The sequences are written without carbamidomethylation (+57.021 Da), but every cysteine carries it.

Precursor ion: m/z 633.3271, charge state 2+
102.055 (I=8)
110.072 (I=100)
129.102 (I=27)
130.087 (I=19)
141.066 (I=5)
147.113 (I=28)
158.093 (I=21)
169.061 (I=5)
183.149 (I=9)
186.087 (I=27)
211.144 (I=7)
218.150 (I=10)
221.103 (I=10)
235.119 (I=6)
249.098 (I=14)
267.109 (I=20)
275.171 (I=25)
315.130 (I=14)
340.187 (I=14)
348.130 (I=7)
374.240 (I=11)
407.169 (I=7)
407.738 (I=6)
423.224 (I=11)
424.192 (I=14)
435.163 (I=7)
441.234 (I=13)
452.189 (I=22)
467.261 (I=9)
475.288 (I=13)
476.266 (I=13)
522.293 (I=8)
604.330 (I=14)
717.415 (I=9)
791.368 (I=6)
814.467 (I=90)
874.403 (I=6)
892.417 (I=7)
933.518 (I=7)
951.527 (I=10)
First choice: NAEHPIETVGAK - 0.99
Mods: none | Monoisotopic mass: 1264.6412 Da | Error: -1.2 ppm | Share of listed intensity explained: 93% | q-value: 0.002 | Termini: one end was not made by the enzyme
Peak annotations:
m/z 102.055: imm E
m/z 110.072: imm H
m/z 129.102: y1-H2O
m/z 130.087: y1-NH3
m/z 147.113: y1
m/z 158.093: a2
m/z 169.061: b2-NH3
m/z 183.149: internal-PI-CO
m/z 186.087: b2
m/z 211.144: internal-PI
m/z 218.150: y2
m/z 235.119: internal-HP
m/z 249.098: internal-EH-H2O
m/z 267.109: internal-EH
m/z 275.171: y3
m/z 315.130: b3
m/z 340.187: internal-PIE
m/z 374.240: y4
m/z 407.738: y8 2+
m/z 424.192: a4
m/z 435.163: b4-NH3
m/z 441.234: internal-PIET
m/z 452.189: b4
m/z 467.261: y9-H2O 2+
m/z 475.288: y5
m/z 476.266: y9 2+
m/z 604.330: y6
m/z 717.415: y7
m/z 791.368: b7
m/z 814.467: y8
m/z 874.403: b8-H2O
m/z 892.417: b8
m/z 933.518: y9-H2O
m/z 951.527: y9

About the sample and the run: The sample was sourced from Methylomonas sp. The digesting enzyme was trypsin. Peptides were fragmented with HCD and the spectra were recorded on Q Exactive Plus.